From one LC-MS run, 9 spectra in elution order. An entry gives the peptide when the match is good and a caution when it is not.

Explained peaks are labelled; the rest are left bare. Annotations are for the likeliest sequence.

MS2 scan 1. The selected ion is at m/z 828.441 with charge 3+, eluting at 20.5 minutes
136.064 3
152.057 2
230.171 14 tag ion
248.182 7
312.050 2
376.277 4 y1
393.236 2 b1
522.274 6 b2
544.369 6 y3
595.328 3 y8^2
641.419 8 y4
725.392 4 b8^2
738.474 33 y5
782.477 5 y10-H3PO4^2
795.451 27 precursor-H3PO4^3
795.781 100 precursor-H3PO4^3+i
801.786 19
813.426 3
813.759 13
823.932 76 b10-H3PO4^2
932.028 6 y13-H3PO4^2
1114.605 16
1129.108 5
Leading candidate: [+229.1629]-YEPSDK[+229.1629]DRQS[+79.9663]PPPAK[+229.1629] with an M+1 precursor - almost certain, 99%

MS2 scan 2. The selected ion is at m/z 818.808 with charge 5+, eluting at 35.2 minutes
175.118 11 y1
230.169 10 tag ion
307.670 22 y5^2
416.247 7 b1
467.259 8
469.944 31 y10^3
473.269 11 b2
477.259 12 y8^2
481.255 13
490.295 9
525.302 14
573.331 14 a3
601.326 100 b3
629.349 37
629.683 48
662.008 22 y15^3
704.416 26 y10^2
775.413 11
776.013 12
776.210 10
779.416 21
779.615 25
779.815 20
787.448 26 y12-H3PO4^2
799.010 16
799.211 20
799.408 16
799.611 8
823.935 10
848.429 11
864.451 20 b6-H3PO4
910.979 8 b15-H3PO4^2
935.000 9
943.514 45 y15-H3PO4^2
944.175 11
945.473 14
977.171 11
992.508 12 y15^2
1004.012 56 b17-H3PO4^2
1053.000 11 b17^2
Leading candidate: [+229.1629]-WGQPPS[+79.9663]PTPVPRPPDADPNTPS[+79.9663]PK[+229.1629]PLEGRPER with an M+2 precursor - more likely than not, 80%

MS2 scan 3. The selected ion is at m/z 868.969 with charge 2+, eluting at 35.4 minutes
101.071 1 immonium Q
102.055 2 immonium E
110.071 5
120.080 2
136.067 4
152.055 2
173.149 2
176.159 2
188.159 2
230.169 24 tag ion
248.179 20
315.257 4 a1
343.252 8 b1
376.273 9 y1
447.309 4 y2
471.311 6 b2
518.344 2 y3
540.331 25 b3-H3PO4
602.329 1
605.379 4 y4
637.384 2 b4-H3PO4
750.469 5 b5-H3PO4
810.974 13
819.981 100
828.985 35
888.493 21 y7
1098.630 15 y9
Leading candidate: [+229.1629]-LQS[+79.9663]PLPGESAAK[+229.1629] with an M+1 precursor - almost certain, 99%

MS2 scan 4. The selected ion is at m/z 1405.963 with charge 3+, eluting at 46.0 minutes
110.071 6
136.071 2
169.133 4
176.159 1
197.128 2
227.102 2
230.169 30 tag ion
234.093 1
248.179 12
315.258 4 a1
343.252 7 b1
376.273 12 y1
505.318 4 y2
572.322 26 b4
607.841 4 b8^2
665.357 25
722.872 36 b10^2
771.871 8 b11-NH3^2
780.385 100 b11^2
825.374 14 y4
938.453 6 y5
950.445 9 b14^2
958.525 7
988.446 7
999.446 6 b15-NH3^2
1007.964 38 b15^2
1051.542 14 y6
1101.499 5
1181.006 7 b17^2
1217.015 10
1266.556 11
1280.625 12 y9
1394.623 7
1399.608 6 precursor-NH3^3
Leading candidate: [+229.1629]-IGGDGNNK[+229.1629]DDDPNEDWC[+57.0215]AVC[+57.0215]QN[+0.9840]GGDLLC[+57.0215]C[+57.0215]EK[+229.1629] with an M+2 precursor - more likely than not, 75%; or [+229.1629]-IGGDGNNK[+229.1629]DDDPNEDWC[+57.0215]AVC[+57.0215]QNGGDLLC[+57.0215]C[+57.0215]EK[+229.1629] with an M+3 precursor - less likely, 10%
A deamidated peptide is hard to tell from a heavier isotope of the unmodified one.

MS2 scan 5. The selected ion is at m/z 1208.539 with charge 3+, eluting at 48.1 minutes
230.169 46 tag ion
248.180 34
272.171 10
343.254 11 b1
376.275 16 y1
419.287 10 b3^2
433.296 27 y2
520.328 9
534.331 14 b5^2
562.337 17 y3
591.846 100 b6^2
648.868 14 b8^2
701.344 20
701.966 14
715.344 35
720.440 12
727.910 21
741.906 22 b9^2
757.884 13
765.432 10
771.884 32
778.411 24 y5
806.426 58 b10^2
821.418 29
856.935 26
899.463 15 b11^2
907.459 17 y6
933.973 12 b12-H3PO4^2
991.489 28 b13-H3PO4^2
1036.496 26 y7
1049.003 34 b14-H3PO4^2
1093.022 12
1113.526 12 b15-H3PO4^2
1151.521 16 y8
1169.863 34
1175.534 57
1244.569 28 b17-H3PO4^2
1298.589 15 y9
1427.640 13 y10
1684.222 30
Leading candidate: [+229.1629]-LHK[+229.1629]TEDGGWEWS[+79.9663]DDEFDEESEEGK[+229.1629] with an M+2 precursor - almost certain, 99%

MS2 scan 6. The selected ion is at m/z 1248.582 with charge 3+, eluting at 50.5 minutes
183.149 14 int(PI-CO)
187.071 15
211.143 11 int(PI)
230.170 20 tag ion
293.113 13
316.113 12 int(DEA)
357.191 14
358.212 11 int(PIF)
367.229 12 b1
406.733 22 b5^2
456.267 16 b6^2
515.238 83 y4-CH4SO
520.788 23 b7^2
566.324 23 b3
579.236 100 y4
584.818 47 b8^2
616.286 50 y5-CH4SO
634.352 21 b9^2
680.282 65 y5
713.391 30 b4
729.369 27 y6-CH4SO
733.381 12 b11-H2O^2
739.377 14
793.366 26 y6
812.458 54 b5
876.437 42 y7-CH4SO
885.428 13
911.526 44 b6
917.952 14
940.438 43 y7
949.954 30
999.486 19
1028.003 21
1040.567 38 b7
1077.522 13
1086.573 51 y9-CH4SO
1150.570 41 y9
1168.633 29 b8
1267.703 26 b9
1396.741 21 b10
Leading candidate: [+229.1629]-HAQFVVEQVESYDEAGDSDEQPIFLTPC[+57.0215]M[+15.9949]R with an M+1 precursor - highly likely, 85%

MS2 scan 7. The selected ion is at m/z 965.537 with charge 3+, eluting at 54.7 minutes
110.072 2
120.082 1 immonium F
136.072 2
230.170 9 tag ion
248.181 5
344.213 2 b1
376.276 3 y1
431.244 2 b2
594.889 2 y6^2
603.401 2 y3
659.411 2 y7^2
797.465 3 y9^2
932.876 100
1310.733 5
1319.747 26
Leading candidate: [+229.1629]-NSPTFK[+229.1629]S[+79.9663]FEEK[+229.1629]VENLK[+229.1629] with an M+1 precursor - about even, 60%; or [+229.1629]-NSPT[+79.9663]FK[+229.1629]SFEEK[+229.1629]VENLK[+229.1629] with an M+1 precursor - less likely, 25%; or [+229.1629]-NS[+79.9663]PTFK[+229.1629]SFEEK[+229.1629]VENLK[+229.1629] with an M+1 precursor - less likely, 5%
Localization is not certain.

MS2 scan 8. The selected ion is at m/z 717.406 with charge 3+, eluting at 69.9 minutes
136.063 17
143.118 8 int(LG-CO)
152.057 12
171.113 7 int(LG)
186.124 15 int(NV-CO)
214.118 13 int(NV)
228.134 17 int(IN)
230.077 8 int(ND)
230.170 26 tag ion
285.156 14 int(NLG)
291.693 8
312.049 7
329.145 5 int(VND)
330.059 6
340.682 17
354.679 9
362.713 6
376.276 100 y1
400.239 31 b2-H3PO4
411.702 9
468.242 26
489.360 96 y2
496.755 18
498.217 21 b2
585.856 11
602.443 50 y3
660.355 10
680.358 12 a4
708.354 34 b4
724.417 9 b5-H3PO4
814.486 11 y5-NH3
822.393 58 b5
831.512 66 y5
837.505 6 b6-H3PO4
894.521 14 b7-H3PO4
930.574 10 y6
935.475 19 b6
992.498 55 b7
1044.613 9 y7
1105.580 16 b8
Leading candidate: [+229.1629]-TS[+79.9663]PINLGLNVNDLLK[+229.1629] with an M+1 precursor - highly likely, 90%; or [+229.1629]-T[+79.9663]SPINLGLNVNDLLK[+229.1629] with an M+1 precursor - less likely, 10%
Localization is not certain.

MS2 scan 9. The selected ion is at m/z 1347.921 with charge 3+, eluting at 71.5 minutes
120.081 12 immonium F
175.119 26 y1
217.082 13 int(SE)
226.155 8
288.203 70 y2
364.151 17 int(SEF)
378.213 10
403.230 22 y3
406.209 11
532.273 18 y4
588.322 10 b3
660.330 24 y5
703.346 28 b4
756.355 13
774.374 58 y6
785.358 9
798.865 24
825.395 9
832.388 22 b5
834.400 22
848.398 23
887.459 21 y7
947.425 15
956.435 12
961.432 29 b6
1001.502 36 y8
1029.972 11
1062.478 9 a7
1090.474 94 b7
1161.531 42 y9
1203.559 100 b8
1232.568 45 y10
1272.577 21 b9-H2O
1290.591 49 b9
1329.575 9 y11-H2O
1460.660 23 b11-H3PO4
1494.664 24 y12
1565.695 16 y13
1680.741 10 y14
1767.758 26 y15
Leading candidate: [+229.1629]-TQEDEEEISTS[+79.9663]PGVSEFVSDAFDAC[+57.0215]NLNQEDLR with an M+1 precursor - highly likely, 85%; or [+229.1629]-TQEDEEEISTSPGVS[+79.9663]EFVSDAFDAC[+57.0215]NLNQEDLR with an M+1 precursor - less likely, 10%
Localization is not certain.

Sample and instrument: This one is from Homo sapiens. Conditions of this sample: strain: NCI-H1155; material: cells; health: lung cancer cell line; dose: 1 µM; time: 3 h; extract: IMAC phosphopeptide enrichment; tmt channels: DMSO vehicle, foretinib, cabozantinib (duplicates each). Digest: trypsin. MS/MS acquired on Q Exactive.